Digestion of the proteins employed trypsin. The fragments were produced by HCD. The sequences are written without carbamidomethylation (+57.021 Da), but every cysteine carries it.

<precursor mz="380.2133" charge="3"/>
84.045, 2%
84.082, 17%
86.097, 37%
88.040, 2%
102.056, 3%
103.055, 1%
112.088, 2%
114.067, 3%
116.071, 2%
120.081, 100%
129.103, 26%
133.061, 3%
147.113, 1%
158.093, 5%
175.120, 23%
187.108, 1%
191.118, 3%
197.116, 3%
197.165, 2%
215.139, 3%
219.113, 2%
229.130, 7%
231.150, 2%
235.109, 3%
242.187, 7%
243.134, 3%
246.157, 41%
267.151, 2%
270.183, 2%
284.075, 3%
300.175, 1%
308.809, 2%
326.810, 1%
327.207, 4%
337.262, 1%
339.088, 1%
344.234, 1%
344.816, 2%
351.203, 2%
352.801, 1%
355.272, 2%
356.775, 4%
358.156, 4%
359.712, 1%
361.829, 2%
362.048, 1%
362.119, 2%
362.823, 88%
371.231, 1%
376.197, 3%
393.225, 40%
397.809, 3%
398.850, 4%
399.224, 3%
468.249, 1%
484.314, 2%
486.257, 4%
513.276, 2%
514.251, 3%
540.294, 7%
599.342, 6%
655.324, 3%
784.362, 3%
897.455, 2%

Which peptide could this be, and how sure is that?
LKLEDFFAR
Match confidence: very high

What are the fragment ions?
175.120 is y1 +R, 246.157 is y2 +A, 393.225 is y3 +F, 197.116 is y3++, 540.294 is y4 +F, 655.324 is y5 +D, 784.362 is y6 +E, 897.455 is y7 +L, 513.276 is y8++ +K, 242.187 is b2 +LK, 355.272 is b3 +L, 484.314 is b4 +E, 599.342 is b5 +D, 300.175 is b5++, 158.093 is y1-NH3, 229.130 is y2-NH3, 376.197 is y3-NH3, 337.262 is b3-H2O, 191.118 is internal FA-CO, 215.139 is internal LE-CO, 219.113 is internal FA, 243.134 is internal LE, 371.231 is internal KLE, 486.257 is internal KLED, 84.045 is immonium E-H2O, 84.082 is immonium K-NH3, 86.097 is immonium L/I, 88.040 is immonium D, 102.056 is immonium E, 112.088 is immonium R-NH3, 120.081 is immonium F

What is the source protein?
Glucose-6-phosphate 1-dehydrogenase (G6PD, P11413), residues 96 to 104.